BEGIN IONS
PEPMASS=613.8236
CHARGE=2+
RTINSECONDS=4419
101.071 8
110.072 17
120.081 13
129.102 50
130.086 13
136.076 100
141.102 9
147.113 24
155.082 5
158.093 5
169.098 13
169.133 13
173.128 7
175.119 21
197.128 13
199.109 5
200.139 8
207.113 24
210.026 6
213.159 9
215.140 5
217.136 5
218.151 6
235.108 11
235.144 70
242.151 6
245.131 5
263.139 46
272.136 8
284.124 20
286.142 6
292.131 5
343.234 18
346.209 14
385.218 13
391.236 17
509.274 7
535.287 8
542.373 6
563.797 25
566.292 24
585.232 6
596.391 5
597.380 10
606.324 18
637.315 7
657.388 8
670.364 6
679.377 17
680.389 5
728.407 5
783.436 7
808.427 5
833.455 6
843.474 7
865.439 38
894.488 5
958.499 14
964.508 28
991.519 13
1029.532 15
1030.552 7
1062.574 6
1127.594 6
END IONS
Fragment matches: 147.113 = y1 +K; 218.151 = y2 +A; 346.209 = y4 +GA; 509.274 = y5 +Y; 566.292 = y6 +G; 679.377 = y7 +I; 808.427 = y8 +E; 865.439 = y9 +G; 964.508 = y10 +V; 263.139 = b2 +VY; 129.102 = y1-H2O; 130.086 = y1-NH3; 200.139 = y2-H2O; 245.131 = b2-H2O; 235.144 = a2; 286.142 = int(VGE); 292.131 = int(YGA); 136.076 = imm. Y
Possible identities:
- VYVGEIGYGAAK (0.99)
Calculated mass: 1225.6343 Da | Mass error: -1.3 ppm | Share of listed intensity explained: 50% | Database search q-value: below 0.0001

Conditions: Sample species: Dreissena rostriformis bugensis. Protein cleavage by trypsin. Acquired on Q Exactive HF-X.